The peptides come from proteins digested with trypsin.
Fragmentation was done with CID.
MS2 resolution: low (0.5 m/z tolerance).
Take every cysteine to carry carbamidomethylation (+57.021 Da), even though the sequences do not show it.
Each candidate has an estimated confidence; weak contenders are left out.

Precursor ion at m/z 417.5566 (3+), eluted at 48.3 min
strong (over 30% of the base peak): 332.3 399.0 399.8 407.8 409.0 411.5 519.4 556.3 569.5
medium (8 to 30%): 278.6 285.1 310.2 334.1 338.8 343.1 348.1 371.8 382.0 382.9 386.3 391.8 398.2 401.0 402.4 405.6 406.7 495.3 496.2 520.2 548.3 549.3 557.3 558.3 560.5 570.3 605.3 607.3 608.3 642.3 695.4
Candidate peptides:
* LFHAPEFVYK (0.99)
Molecular formula: C63H87N13O14; Theoretical neutral mass: 1249.6495 Da; Bonds covered: 6 of 9; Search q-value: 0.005; Residues the ladder does not order: F2-H3, P5-E6, Y9-K10
Peak annotations:
310.2,y(2)
348.1,b(6)++
391.8,y(6)++
398.2,b(3)
409.0,y(3)
411.5,p-H2O+++
556.3,y(4)
569.5,y(9)++
695.4,b(6)